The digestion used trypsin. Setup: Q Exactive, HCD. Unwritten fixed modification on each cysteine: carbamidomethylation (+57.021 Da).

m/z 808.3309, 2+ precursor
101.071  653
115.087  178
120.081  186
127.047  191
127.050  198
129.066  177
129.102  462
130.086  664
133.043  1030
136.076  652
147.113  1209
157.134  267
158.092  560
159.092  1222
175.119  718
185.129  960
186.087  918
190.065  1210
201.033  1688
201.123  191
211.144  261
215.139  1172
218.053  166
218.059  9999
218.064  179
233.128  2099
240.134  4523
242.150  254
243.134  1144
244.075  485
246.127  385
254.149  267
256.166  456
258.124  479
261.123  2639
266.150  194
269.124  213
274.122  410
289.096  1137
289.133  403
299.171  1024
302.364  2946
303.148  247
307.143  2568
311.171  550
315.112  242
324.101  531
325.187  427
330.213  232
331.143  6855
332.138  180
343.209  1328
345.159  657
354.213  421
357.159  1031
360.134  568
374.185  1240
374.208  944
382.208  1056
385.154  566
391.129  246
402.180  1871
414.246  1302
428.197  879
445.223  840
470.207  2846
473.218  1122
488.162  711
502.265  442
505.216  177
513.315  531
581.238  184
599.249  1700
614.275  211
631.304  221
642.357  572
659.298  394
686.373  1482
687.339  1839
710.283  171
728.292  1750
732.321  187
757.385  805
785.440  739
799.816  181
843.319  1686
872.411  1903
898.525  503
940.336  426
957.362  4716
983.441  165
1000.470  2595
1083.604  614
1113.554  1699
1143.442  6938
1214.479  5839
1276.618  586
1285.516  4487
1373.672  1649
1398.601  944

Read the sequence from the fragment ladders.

Precursor at m/z 808.3309 and 2+, hence neutral mass 1614.647 Da.

From a start of water plus a proton (19.018), the y ions read from the C-terminal end:
y1 147.113: +128.095 = K
y2 307.143: +160.030 = C(+57.02)
y3 470.207: +163.064 = Y
y4 599.249: +129.042 = E
y5 728.292: +129.043 = E
y6 843.319: +115.027 = D
y7 957.362: +114.043 = N
y8 1143.442: +186.080 = W
y9 1214.479: +71.037 = A
y10 1285.516: +71.037 = A
y11 1398.601: +113.085 = L/I
Going from the last y ion to the whole peptide (MH+): 217.05 = a gap that may be C(+57.02) + G (this step gives no order)

The b ladder begins at 1.007 (a proton) and is read from the N-terminus:
b2 218.059: +217.052 = a gap that may be C(+57.02) + G (this step gives no order)
b3 331.143: +113.084 = L/I
b4 402.180: +71.037 = A
b5 473.218: +71.038 = A
b6 659.298: +186.080 = W

The steps fix [gap 217.052]LAAWNDEEYCK, where a mass stands for residues that they leave open. Mass does not tell L from I, so L stands for either.

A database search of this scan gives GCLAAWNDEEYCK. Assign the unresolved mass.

217.052 Da is GC[Carbamidomethyl], whose residues add up to 217.052.
Peptide mass: 1614.644 Da (calculated).

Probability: 99%
Fragment assignments: 218.06 b2, 1143.44 y8, 331.14 b3, 1214.48 y9, 957.36 y7, 1285.52 y10, 470.21 y3, 307.14 y2, 402.18 b4, 728.29 y5, 599.25 y4, 843.32 y6, 374.19 a4, 159.09 immonium W, 190.07 a2, 147.11 y1, 473.22 b5, 133.04 immonium C(cam), 185.13 int(LA), 1398.60 y11, 445.22 a5, 488.16 int(NDEE), 130.09 y1-NH3, 345.16 int(CLA), 136.08 immonium Y, 324.10 int(YC), 258.12 int(AW), 129.10 y1-H2O, 256.17 int(LAA), 940.34 y7-NH3, 274.12 int(CL), 289.13 y2-H2O, 659.30 b6, 246.13 int(CL-CO), 157.13 int(LA-CO), 303.15 a3, 631.30 a6, 581.24 y4-H2O, 799.82 precursor-NH3^2, 710.28 y5-H2O